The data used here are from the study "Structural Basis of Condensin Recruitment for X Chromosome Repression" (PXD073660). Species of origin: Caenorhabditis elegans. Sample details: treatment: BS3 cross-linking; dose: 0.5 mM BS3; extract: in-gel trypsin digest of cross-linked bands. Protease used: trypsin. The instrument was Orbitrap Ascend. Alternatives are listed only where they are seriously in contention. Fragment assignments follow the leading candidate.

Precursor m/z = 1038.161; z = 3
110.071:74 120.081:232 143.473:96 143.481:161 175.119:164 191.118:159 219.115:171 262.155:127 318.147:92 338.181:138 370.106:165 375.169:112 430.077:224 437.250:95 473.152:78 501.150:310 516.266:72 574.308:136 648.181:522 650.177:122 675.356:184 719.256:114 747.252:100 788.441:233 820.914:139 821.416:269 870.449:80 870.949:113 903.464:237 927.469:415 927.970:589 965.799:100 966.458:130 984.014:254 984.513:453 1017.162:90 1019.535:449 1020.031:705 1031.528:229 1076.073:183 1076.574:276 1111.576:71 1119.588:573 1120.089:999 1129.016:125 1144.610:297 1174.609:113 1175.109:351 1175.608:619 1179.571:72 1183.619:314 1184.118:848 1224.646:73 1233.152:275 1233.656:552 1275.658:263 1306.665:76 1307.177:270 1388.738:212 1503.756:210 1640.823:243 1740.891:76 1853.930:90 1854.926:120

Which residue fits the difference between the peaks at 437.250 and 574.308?
For a gap of 137.058, the match is histidine (H), with residue mass 137.059.

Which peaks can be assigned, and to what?
175.119 [y1 +R], 338.181 [y2 +Y], 437.250 [y3 +V], 574.308 [y4 +H], 675.356 [y5 +T], 788.441 [y6 +I], 903.464 [y7 +D], 1031.528 [y8 +Q], 516.266 [y8(2+)], 1144.610 [y9 +L], 1275.658 [y10 +M], 1388.738 [y11 +L], 1503.756 [y12 +D], 1640.823 [y13 +H], 820.914 [y13(2+)], 870.449 [y14(2+) +V], 1853.930 [y15 +N], 927.469 [y15(2+)], 984.014 [y16(2+) +I], 1019.535 [y17(2+) +A], 1076.073 [y18(2+) +L], 1119.588 [y19(2+) +S], 1183.619 [y20(2+) +Q], 1233.152 [y21(2+) +V], 1306.665 [y22(2+) +M[+15.9949]], 219.115 [b2 +AF], 370.106 [b3 +C[+47.9847]], 501.150 [b4 +M], 648.181 [b5 +M[+15.9949]], 747.252 [b6 +V], 1174.609 [y20-H2O(2+)], 1175.109 [y20-NH3(2+)], 1224.646 [y21-NH3(2+)], 191.118 [a2], 473.152 [a4], 719.256 [a6], 375.169 [internal-M[+15.9949]VQ], 430.077 [internal-C[+47.9847]MM[+15.9949]], 110.071 [imm(H)], 120.081 [imm(F)], 821.416 [y13(2+) isotope], 870.949 [y14(2+) isotope], 927.970 [y15(2+) isotope], 984.513 [y16(2+) isotope], 1020.031 [y17(2+) isotope], 1076.574 [y18(2+) isotope], 1120.089 [y19(2+) isotope], 1175.608 [y20-NH3(2+) isotope], 1184.118 [y20(2+) isotope], 1233.656 [y21(2+) isotope], 1854.926 [y15 isotope]

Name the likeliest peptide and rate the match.
1) AFC[+47.9847]MM[+15.9949]VQSLAINVHDLMLQDITHVYR (90%)

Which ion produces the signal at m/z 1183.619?
Ion y20(2+) is the peak at m/z 1183.619: the last 20 residues (QSLAINVHDLMLQDITHVYR), charge 2+.

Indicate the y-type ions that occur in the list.
y1, y2, y3, y4, y5, y6, y7, y8, y9, y10, y11, y12, y13, y14, y15, y16, y17, y18, y19, y20, y21 and y22.